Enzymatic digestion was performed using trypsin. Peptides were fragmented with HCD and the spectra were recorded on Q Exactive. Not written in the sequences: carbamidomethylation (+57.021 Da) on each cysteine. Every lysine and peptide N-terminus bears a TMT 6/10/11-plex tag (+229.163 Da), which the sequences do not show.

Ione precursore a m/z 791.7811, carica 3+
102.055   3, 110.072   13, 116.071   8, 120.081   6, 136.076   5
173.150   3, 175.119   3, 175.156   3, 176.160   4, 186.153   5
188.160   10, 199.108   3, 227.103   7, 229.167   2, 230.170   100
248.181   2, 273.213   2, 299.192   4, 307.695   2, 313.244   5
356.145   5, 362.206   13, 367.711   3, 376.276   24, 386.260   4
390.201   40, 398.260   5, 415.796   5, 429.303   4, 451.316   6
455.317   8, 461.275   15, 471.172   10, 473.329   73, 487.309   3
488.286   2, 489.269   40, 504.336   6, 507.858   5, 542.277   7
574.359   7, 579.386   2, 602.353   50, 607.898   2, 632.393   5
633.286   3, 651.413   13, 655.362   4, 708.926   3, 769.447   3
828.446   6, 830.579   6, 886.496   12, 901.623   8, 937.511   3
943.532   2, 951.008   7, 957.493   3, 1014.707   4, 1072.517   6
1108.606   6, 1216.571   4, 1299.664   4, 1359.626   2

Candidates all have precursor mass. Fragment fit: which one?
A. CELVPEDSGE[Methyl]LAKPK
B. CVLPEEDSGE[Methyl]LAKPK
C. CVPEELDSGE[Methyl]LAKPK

CVLPEEDSGE[Methyl]LAKPK, choice B. Counting the matched b and y ions gives 19 for A, 22 for B and 19 for C.

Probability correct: 90%
Labelled peaks:
mz,ion
102.055,E immonium
199.108,internal PE-CO
227.103,internal PE
230.170,tag ion
356.145,internal PEE
362.206,a1
376.276,y1
390.201,b1
415.796,y3++
429.303,internal AK
451.316,y4++
455.317,y2-H2O
461.275,a2
471.172,internal PEED
473.329,y2
489.269,b2
507.858,y5++
574.359,a3
579.386,y6++
602.353,b3
607.898,y7++
651.413,y8++
708.926,y9++
828.446,b5
830.579,y3
886.496,y12++
901.623,y4
951.008,b13++
957.493,b6
1014.707,y5
1072.517,b7
1216.571,b9
1359.626,b10